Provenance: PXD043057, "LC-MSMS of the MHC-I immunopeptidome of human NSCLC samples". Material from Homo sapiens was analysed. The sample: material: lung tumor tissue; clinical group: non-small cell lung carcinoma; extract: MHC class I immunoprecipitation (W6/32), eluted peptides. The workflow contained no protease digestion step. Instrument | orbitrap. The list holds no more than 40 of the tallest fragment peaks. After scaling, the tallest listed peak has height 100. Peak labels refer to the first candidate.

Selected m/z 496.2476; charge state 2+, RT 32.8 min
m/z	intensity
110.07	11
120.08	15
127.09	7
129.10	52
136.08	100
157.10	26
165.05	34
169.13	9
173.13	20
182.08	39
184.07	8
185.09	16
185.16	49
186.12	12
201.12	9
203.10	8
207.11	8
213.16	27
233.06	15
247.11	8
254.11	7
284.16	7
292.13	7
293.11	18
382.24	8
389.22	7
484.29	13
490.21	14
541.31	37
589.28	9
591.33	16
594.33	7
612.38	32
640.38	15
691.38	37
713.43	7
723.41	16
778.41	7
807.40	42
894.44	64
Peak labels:
591.33 → y(5)+
807.40 → y(7)+ +SE
894.44 → y(8)+ +S
185.09 → b(2)+ +PS
254.11 → b(3)-H2O+
157.10 → a(2)+
Hits: {"PSSETVICR": "90%"}
Molecular formula: C40H70N12O15S
Calculated mass: 990.4804 Da
Error: +0.2 ppm
Share of listed intensity explained: 20%
Bond coverage: 3 of 8
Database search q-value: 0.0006
Organism: Homo sapiens
Measured neutral mass: 990.481 Da
Residues whose order the peaks leave open: S3-E4, T5-R9